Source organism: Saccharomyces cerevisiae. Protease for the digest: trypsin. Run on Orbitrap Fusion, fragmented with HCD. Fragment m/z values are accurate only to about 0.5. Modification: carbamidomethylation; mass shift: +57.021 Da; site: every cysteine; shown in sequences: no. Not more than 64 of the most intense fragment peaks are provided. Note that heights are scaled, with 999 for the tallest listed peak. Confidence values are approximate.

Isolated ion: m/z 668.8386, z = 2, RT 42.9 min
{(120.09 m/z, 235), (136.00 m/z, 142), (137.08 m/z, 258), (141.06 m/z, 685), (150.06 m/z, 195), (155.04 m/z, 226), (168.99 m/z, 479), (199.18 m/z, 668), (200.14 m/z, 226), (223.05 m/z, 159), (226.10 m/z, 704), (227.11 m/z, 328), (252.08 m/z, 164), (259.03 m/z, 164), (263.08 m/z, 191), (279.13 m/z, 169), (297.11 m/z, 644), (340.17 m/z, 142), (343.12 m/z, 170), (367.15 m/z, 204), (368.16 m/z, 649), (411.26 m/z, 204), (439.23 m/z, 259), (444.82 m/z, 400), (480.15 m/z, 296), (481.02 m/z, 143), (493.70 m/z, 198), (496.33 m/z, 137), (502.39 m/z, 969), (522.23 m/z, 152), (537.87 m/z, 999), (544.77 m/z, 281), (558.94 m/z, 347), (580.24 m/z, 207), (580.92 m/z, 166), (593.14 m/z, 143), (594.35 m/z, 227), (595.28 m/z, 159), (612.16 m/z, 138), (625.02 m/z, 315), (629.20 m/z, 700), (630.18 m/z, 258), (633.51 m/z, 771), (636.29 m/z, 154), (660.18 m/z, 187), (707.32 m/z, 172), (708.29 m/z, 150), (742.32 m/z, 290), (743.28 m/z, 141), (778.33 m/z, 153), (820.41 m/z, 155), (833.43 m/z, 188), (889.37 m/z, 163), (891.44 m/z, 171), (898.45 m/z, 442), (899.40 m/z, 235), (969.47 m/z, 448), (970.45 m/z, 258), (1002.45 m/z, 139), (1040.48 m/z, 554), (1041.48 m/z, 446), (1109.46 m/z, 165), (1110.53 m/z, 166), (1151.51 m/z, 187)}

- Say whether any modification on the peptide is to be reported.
  No, none.

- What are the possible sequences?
  APQAAGVIHNDLM [99%]

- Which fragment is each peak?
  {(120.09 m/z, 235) unassigned, (136.00 m/z, 142) unassigned, (137.08 m/z, 258) unassigned, (141.06 m/z, 685) a2, (150.06 m/z, 195) y1, (155.04 m/z, 226) unassigned, (168.99 m/z, 479) b2, (199.18 m/z, 668) unassigned, (200.14 m/z, 226) unassigned, (223.05 m/z, 159) unassigned, (226.10 m/z, 704) unassigned, (227.11 m/z, 328) unassigned, (252.08 m/z, 164) unassigned, (259.03 m/z, 164) unassigned, (263.08 m/z, 191) y2, (279.13 m/z, 169) b3-18, (297.11 m/z, 644) b3, (340.17 m/z, 142) a4, (343.12 m/z, 170) unassigned, (367.15 m/z, 204) unassigned, (368.16 m/z, 649) b4, (411.26 m/z, 204) a5, (439.23 m/z, 259) b5, (444.82 m/z, 400) unassigned, (480.15 m/z, 296) unassigned, (481.02 m/z, 143) unassigned, (493.70 m/z, 198) unassigned, (496.33 m/z, 137) b6, (502.39 m/z, 969) unassigned, (522.23 m/z, 152) unassigned, (537.87 m/z, 999) b11^2, (544.77 m/z, 281) unassigned, (558.94 m/z, 347) unassigned, (580.24 m/z, 207) unassigned, (580.92 m/z, 166) unassigned, (593.14 m/z, 143) unassigned, (594.35 m/z, 227) unassigned, (595.28 m/z, 159) unassigned, (612.16 m/z, 138) y5-17, (625.02 m/z, 315) unassigned, (629.20 m/z, 700) y5, (630.18 m/z, 258) y5 M+1, (633.51 m/z, 771) y12^2, (636.29 m/z, 154) unassigned, (660.18 m/z, 187) unassigned, (707.32 m/z, 172) unassigned, (708.29 m/z, 150) unassigned, (742.32 m/z, 290) y6, (743.28 m/z, 141) y6 M+1, (778.33 m/z, 153) unassigned, (820.41 m/z, 155) unassigned, (833.43 m/z, 188) unassigned, (889.37 m/z, 163) unassigned, (891.44 m/z, 171) unassigned, (898.45 m/z, 442) y8, (899.40 m/z, 235) y8 M+1, (969.47 m/z, 448) y9, (970.45 m/z, 258) y9 M+1, (1002.45 m/z, 139) unassigned, (1040.48 m/z, 554) y10, (1041.48 m/z, 446) y10 M+1, (1109.46 m/z, 165) unassigned, (1110.53 m/z, 166) unassigned, (1151.51 m/z, 187) y11-17}

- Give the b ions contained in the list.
  b2, b3, b4, b5, b6 and b11.